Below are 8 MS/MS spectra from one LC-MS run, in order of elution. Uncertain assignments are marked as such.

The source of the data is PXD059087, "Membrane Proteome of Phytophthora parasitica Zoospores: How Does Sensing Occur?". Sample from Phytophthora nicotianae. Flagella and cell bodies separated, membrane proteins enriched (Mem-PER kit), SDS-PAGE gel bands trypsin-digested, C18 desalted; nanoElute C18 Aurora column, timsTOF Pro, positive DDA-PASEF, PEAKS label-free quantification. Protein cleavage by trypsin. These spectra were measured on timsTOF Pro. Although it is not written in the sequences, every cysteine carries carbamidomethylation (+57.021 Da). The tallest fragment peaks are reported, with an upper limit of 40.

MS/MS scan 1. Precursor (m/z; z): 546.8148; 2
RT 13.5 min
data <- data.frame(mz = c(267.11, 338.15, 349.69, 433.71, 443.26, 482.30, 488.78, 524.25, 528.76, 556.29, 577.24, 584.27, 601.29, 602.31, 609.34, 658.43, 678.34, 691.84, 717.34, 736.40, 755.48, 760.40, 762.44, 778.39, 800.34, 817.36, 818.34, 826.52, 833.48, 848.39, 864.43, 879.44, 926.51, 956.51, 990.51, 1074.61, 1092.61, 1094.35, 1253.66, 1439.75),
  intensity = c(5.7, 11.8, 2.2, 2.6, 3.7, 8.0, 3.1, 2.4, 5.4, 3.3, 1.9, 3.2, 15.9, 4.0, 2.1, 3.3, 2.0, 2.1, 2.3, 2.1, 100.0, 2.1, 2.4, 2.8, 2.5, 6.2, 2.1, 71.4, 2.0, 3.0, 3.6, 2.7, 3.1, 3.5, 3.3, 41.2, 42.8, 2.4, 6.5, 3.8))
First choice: EHAPASILVR
Estimated probability: 90%
Bonds covered: 4 of 9
Annotation: b2 = 267.11; b3 = 338.15; y9 2+ = 482.30; y6 = 658.43; y7 = 755.48; y8 = 826.52

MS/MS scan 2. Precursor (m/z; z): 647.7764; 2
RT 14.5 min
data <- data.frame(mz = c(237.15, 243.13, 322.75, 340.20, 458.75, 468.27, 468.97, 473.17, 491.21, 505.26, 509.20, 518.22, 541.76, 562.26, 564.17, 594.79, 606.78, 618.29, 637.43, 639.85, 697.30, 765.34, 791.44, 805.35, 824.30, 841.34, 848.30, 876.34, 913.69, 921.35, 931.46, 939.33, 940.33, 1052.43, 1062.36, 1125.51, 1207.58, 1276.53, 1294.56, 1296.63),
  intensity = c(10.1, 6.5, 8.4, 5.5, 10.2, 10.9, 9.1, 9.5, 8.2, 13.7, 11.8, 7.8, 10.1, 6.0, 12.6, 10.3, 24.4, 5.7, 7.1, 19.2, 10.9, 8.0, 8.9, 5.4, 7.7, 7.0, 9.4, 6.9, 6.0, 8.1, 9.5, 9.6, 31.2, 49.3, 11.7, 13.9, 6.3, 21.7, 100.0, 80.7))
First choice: ELLDM(ox)DADGDGK
Estimated probability: 90%
Bonds covered: 5 of 11
Annotation: b2 = 243.13; y5 = 491.21; b5 = 618.29; y8 = 824.30; y9 = 939.33; y10 = 1052.43; precursor = 1294.56

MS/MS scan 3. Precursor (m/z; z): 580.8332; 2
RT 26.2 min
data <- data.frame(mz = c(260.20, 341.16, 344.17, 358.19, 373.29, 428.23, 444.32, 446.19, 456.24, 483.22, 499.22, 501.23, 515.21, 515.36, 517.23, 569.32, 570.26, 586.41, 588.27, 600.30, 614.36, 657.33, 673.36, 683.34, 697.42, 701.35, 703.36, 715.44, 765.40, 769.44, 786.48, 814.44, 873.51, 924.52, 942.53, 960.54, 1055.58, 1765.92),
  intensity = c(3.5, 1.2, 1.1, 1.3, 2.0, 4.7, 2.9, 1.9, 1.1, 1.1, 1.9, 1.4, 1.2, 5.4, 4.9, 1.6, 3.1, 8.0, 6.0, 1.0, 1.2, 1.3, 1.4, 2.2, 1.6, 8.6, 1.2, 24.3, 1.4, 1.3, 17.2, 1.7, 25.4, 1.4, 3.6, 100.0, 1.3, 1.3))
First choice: SISSAEAAALLK
Estimated probability: 99%
Bonds covered: 8 of 11
Annotation: y2 = 260.20; y3 = 373.29; y4 = 444.32; y5 = 515.36; y7-H2O = 697.42; y7 = 715.44; y8 = 786.48; y9 = 873.51; y10-H2O = 942.53; y10 = 960.54

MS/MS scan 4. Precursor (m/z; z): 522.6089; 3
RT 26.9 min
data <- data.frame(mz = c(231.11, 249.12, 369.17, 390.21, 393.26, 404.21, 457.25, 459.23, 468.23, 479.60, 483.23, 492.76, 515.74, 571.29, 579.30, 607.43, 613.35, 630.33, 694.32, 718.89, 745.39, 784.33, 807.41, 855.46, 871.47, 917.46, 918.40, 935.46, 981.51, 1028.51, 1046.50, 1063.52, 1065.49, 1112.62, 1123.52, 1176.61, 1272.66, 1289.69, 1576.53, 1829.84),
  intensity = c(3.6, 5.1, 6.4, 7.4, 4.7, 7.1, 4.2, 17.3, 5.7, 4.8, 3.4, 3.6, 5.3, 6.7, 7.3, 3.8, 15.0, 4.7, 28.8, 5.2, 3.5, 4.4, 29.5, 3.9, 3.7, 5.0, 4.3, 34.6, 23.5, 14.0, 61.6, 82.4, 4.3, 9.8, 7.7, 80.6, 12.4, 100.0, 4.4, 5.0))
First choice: EFLIQQLDEM(ox)RK
Estimated probability: 99%
Bonds covered: 8 of 11
Annotation: a2 = 249.12; b3 = 390.21; y6 2+ = 404.21; y7-H2O 2+ = 459.23; y7 2+ = 468.23; y4 = 579.30; y5-CH4SO = 630.33; y5 = 694.32; y11 2+ = 718.89; y6 = 807.41; b7-NH3 = 855.46; y7-CH4SO = 871.47; y7-H2O = 917.46; y7 = 935.46; y8-NH3 = 1046.50; y8 = 1063.52; y9 = 1176.61; y10-NH3 = 1272.66; y10 = 1289.69

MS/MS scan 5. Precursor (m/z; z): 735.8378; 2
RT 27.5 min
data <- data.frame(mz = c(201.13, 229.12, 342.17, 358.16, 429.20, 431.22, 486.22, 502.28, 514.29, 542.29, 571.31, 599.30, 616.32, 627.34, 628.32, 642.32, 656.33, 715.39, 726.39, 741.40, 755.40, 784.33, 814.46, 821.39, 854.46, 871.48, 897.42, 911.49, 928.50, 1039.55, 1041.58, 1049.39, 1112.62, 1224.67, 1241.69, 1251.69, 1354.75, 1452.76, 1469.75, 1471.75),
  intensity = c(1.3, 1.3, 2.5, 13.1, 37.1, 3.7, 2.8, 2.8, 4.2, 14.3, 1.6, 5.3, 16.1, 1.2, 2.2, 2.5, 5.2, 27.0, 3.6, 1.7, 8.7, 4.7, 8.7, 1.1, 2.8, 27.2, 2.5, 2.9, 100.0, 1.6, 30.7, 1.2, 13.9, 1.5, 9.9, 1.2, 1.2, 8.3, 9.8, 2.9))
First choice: EEMALLGGEYACK
Estimated probability: 60%
Annotation: y7 = 784.33; y8 = 897.42
Probable co-eluting peptide: DIEAIGGVVNAQAGR, charge 2, m/z 735.39; its peaks: b2 = 229.12; b3 = 358.16; b4 = 429.20; b5 = 542.29; b6 = 599.30; y6 = 616.32; b7 = 656.33; y7 = 715.39; b8 = 755.40; y8 = 814.46; b9 = 854.46; y9 = 871.48; y10 = 928.50; b11 = 1039.55; y11 = 1041.58; y12 = 1112.62; y14 = 1354.75

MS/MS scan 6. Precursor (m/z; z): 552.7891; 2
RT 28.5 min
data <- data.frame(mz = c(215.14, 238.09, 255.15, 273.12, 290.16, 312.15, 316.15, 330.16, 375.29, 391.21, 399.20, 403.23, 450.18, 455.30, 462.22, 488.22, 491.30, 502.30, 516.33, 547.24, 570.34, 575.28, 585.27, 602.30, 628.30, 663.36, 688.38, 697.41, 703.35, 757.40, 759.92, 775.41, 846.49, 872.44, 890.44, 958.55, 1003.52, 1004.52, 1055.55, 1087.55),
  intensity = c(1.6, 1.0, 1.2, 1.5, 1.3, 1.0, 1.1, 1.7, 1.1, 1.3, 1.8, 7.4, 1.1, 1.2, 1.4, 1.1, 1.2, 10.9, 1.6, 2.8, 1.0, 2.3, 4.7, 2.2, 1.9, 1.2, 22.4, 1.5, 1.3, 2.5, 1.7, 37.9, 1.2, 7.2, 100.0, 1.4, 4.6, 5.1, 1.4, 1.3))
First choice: TLDSWVIDR
Estimated probability: 99%
Bonds covered: 6 of 8
Annotation: b2 = 215.14; y2-NH3 = 273.12; b3-H2O = 312.15; internal LDS = 316.15; b3 = 330.16; y3 = 403.23; internal DSWV = 488.22; y4 = 502.30; b5-H2O = 585.27; y5 = 688.38; y6-H2O = 757.40; y6 = 775.41; y7-H2O = 872.44; y7 = 890.44; y8 = 1003.52; y8 isotope = 1004.52

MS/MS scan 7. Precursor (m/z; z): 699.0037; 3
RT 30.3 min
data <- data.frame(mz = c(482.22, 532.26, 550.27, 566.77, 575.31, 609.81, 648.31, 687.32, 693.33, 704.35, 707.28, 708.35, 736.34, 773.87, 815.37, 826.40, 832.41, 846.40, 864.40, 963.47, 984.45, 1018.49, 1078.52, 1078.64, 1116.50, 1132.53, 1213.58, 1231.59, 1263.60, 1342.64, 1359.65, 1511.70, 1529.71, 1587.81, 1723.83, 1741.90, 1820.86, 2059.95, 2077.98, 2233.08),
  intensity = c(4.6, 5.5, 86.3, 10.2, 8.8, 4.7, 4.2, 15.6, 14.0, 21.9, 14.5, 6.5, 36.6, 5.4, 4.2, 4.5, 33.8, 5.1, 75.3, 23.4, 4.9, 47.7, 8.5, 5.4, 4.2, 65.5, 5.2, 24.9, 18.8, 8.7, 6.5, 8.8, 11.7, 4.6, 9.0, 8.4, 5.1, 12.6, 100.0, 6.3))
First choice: HTDPVWQVNWQEEDLAK
Estimated probability: 99%
Bonds covered: 8 of 16
Annotation: b5-H2O = 532.26; b5 = 550.27; y9 2+ = 566.77; y5 = 575.31; y6-NH3 = 687.32; precursor-NH3 3+ = 693.33; y6 = 704.35; a6 = 708.35; b6 = 736.34; y7-NH3 = 815.37; y7 = 832.41; b7-H2O = 846.40; b7 = 864.40; b8 = 963.47; y8 = 1018.49; y9 = 1132.53; y10-H2O = 1213.58; y10 = 1231.59; b10 = 1263.60; y11-NH3 = 1342.64; y11 = 1359.65; y14-H2O = 1723.83

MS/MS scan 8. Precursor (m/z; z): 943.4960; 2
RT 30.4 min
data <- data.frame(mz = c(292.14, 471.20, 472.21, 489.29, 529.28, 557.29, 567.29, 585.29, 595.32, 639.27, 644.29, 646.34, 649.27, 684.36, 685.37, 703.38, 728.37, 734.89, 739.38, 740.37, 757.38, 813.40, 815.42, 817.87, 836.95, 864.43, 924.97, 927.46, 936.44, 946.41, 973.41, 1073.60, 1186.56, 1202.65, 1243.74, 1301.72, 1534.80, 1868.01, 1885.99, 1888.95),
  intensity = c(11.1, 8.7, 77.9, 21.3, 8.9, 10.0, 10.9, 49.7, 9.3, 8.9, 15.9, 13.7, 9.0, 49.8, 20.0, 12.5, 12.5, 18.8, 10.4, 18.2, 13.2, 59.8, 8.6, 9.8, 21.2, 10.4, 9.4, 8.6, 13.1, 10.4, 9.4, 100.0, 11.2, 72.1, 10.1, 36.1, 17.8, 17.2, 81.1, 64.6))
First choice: DVQEIVEPTTATNTLVR
Estimated probability: 90%
Bonds covered: 4 of 16
Annotation: b4 = 472.21; a5 = 557.29; b5-H2O = 567.29; b5 = 585.29; b6 = 684.36; b7 = 813.40; y10 = 1073.60; y11 = 1202.65; y12 = 1301.72; precursor = 1885.99